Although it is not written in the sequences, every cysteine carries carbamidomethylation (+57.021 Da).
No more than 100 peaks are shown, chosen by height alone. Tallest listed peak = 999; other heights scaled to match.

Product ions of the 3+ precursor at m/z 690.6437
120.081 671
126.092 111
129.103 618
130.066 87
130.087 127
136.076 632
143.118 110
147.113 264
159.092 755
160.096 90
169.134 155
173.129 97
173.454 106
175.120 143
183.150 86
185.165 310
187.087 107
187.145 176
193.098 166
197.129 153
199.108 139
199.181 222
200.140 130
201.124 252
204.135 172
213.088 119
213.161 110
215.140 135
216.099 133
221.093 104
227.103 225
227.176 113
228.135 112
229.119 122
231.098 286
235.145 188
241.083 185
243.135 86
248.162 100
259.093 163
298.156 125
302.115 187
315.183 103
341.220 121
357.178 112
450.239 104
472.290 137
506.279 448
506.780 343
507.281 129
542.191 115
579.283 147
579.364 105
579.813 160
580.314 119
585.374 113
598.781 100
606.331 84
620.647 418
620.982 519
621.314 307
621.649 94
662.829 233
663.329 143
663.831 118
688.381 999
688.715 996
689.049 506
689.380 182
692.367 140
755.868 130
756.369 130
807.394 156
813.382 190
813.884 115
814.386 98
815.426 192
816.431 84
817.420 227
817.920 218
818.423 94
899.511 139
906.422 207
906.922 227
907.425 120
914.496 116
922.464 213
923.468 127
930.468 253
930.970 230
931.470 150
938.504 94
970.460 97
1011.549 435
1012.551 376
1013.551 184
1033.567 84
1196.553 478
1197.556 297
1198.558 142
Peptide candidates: {"EEWDWKPEYDLEAMTK": "99%"}
Error: +0.2 ppm
Precursor neutral mass: 2068.909 Da
Residues whose order the peaks leave open: P7-E8, A13-M14
Explained peaks: y1 (147.11), y2 (248.16), y4 (450.24), y5 (579.28), y6 (692.37), y7 (807.39), y8 (970.46), y10 (1196.55), y10^2 (598.78), y11^2 (662.83), y12^2 (755.87), y13^2 (813.38), y14^2 (906.42), b2 (259.09), y1-H2O (129.10), y1-NH3 (130.09), b2-H2O (241.08), b4-H2O (542.19), a2 (231.10), imm. Y (136.08), imm. W (159.09), imm. W+i (160.10), y11^2+i (663.33), y11^2+2i (663.83), y12^2+i (756.37), y13^2+i (813.88), y13^2+2i (814.39), y14^2+i (906.92), y14^2+2i (907.43), y10+i (1197.56), y10+2i (1198.56)

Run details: Recorded for this sample: organism: mouse cecal microbiota; treatment: 100% U-13C glucose labelling; medium: deoxygenated M9 medium with 0.3 g/L sodium thioglycolate; setting: anaerobic incubation. Proteolytic enzyme: trypsin. Note that the data were acquired on Orbitrap Fusion Lumos with HCD fragmentation.